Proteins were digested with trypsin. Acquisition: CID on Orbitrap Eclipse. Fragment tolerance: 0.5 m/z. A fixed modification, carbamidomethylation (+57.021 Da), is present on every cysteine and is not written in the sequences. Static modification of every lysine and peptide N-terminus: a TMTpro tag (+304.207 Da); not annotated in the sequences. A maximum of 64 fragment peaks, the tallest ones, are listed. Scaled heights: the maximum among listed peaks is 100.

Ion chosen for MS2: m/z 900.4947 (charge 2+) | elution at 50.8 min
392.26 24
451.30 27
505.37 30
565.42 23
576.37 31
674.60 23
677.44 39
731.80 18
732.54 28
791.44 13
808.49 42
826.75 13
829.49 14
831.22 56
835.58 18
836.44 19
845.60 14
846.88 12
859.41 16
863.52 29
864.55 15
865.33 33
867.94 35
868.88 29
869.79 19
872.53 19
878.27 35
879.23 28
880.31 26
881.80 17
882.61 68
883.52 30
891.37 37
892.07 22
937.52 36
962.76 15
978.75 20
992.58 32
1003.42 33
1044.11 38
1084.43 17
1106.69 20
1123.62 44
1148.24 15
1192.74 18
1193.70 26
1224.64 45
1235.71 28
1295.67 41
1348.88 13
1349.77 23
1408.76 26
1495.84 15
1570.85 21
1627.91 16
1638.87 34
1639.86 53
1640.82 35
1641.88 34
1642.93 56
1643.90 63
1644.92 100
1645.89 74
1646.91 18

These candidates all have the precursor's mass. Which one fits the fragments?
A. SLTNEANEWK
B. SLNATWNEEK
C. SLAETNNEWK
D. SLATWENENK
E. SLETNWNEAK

Best fit: D
The b and y ions that match come to 7 for A, 7 for B, 9 for C, 17 for D and 6 for E.

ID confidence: confident, 99%
Fragment ions: 451.30 y1; 565.42 y2; 808.49 y4; 937.52 y5; 1123.62 y6; 1224.64 y7; 1295.67 y8; 1408.76 y9; 392.26 b1; 505.37 b2; 576.37 b3; 677.44 b4; 863.52 b5; 992.58 b6; 1106.69 b7; 1235.71 b8; 1349.77 b9; 791.44 y4-NH3; 845.60 b5-H2O; 891.37 precursor-H2O++; 864.55 b5 M+1